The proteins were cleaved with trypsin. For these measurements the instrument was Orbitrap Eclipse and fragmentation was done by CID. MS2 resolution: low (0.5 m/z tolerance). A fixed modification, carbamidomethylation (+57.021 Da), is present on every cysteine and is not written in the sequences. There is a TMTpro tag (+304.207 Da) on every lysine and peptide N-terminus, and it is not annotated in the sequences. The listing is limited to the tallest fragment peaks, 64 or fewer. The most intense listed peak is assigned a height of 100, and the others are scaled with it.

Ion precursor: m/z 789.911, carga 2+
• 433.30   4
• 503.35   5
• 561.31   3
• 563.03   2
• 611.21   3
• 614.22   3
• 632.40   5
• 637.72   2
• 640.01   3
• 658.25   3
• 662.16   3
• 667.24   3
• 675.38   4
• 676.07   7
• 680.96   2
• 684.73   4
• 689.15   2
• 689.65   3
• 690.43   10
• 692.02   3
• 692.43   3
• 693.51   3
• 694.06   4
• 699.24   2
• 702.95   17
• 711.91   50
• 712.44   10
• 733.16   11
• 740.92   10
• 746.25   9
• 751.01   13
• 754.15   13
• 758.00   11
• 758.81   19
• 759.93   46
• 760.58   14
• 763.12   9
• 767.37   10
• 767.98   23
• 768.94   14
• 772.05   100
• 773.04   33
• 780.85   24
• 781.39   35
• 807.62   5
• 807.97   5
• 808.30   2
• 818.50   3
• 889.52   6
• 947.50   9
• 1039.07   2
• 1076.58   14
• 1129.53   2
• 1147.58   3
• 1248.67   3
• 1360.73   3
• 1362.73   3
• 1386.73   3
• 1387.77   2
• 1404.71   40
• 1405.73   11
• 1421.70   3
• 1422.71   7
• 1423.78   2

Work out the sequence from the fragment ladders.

From precursor m/z 789.911 and charge 2+, the neutral mass comes to 1577.807 Da.

The y series is read from the C-terminus and starts from water plus a proton (19.018):
y(n) 503.35: +484.33 = a gap (residues unknown)
y(n) 632.40: +129.05 = E
y(n) 889.52: +257.12 = possibly A + W, or C(+57.02) + P, or E + Q, or R + T
From: last y ion; to: whole peptide (MH+); difference: 689.29 = a gap (residues unknown)

The b series is read from the N-terminus and starts from a proton (1.007):
b1 433.30: +432.29 = Q with the terminal +304.21
b2 561.31: +128.01 = Q
b3 690.43: +129.12 = E
b4 818.50: +128.07 = Q
b5 947.50: +129.00 = E
b6 1076.58: +129.08 = E
b7 1147.58: +71.00 = A
b8 1248.67: +101.09 = T
b9 1404.71: +156.04 = R
The whole peptide (MH+ - H2O) lies 156.09 above the last b ion, matching R

With a calculated mass of 1577.808 Da, QQEQEEATRR is the matched peptide.

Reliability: 99%
Matched peaks: 433.30 (b1+); 503.35 (y4+); 561.31 (b2+); 614.22 (y5-H2O+); 632.40 (y5+); 690.43 (b3+); 702.95 (b9++); 781.39 (precursor-H2O++); 818.50 (b4+); 889.52 (y7+); 947.50 (b5+); 1076.58 (b6+); 1147.58 (b7+); 1248.67 (b8+); 1386.73 (b9-H2O+); 1404.71 (b9+); 1405.73 (b9+ isotope)